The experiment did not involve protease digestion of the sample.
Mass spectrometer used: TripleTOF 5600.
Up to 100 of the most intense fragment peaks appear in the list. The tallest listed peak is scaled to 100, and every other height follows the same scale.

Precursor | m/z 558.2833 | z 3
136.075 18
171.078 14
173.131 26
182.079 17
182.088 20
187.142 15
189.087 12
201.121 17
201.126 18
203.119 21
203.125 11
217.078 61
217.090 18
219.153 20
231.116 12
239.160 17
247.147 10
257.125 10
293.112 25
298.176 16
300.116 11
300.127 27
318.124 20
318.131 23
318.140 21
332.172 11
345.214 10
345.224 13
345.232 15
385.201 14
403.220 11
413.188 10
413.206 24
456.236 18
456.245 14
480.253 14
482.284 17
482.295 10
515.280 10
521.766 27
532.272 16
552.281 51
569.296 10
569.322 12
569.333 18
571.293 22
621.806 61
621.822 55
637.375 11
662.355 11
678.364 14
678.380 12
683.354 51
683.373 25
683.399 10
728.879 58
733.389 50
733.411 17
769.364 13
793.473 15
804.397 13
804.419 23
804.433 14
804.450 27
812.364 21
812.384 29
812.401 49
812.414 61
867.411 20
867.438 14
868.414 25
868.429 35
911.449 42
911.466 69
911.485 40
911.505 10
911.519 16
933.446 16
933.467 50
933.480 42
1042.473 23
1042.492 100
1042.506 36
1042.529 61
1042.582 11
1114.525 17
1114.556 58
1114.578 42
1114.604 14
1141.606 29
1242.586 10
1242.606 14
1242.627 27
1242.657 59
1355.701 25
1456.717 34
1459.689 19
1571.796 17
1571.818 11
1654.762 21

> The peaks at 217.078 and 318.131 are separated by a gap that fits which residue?
A residue mass of 101.048, that of threonine (T), matches the observed gap of 101.053.

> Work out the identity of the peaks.
911.47: y8, 217.08: b2, 728.88: y13²⁺, 621.82: y11²⁺, 552.28: p-H2O³⁺, 683.35: y6, 812.40: y7, 1042.51: y9, 1242.63: y11, 521.77: y9²⁺, 1355.70: y12, 413.21: b4-H2O, 318.13: b3, 571.29: y10²⁺, 456.24: y8²⁺, 482.28: y4, 1571.80: y14, 678.36: y12²⁺, 345.22: y3, 189.09: a2, 569.32: y5, 300.12: b3-H2O

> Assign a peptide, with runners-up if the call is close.
TDTITVMVENSHGLR - 0.99

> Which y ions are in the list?
y3, y4, y5, y6, y7, y8, y9, y10, y11, y12, y13 and y14.

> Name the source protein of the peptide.
Complement C4-A (C4A, P0C0L4), residues 171 to 185; the same sequence is also encoded elsewhere (other genes: 1).